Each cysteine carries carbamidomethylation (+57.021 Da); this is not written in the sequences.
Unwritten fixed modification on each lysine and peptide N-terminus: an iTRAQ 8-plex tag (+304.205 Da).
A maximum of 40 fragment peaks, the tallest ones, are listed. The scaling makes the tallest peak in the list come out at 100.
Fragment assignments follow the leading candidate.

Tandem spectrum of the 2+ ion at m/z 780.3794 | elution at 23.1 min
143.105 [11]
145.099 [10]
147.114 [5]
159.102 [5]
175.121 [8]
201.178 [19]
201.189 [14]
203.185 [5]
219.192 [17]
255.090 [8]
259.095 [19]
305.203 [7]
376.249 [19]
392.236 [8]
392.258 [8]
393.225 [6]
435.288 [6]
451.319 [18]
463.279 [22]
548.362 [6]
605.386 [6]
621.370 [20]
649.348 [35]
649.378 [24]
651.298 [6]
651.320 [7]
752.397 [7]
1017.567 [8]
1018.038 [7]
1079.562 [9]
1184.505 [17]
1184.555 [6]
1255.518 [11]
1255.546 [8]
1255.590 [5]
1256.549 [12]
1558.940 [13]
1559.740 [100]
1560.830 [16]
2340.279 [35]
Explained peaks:
- 1559.74: prec
- 376.25: b1
- 1184.51: y9
- 175.12: y1
- 651.32: y5
- 393.23: y3
Peptide candidates:
  AWMTDEEFAR, probability 0.65
Precursor neutral mass: 1558.744 Da

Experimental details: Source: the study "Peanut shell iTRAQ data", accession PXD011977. The sample was sourced from Arachis hypogaea. Recorded for this sample: run type: fraction series; material: shell; extract: high-pH reversed-phase peptide fraction; itraq channels: mixed treatment conditions. The sample was digested using trypsin. Run on TripleTOF 5600.